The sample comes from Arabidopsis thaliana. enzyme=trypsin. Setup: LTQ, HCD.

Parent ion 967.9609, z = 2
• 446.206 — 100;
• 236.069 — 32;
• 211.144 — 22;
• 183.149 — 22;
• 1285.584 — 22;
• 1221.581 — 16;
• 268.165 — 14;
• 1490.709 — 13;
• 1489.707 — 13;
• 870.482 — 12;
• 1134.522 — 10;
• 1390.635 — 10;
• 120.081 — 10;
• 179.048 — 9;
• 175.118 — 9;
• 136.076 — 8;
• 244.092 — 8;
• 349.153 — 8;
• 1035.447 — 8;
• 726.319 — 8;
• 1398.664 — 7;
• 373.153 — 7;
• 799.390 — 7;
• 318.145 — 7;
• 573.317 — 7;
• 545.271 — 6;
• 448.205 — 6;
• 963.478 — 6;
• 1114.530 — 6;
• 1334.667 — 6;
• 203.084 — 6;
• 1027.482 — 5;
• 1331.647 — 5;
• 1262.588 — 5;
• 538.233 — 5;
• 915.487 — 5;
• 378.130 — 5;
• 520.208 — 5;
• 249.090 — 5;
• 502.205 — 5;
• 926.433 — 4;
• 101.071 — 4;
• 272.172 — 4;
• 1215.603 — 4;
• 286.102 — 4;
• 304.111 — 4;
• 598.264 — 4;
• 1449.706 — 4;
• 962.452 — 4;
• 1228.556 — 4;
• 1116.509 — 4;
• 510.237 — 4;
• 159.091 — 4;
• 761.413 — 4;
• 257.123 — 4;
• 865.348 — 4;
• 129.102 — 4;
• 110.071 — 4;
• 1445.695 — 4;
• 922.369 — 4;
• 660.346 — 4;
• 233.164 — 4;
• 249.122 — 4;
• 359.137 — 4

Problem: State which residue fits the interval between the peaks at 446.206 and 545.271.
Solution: A gap of 99.065 fits valine (V), residue mass 99.068.

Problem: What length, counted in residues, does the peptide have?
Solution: Length: 19 residues.

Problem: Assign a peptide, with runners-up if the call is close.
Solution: ESSFYGGHGIVGAQVPLGC(+57.02) - confident, 99%

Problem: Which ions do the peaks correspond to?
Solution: 179.048: y1 | 236.069: y2 | 349.153: y3 | 446.206: y4 | 545.271: y5 | 304.111: b3 | 865.348: b8 | 922.369: b9 | 1035.447: b10 | 1134.522: b11 | 1262.588: b13 | 1390.635: b14 | 1489.707: b15 | 286.102: b3-H2O | 1116.509: b11-H2O | 183.149: int. PL-CO | 211.144: int. PL | 257.123: int. GAQ | 268.165: int. PLG | 101.071: imm(Q) | 110.071: imm(H) | 120.081: imm(F) | 136.076: imm(Y) | 1490.709: b15 isotope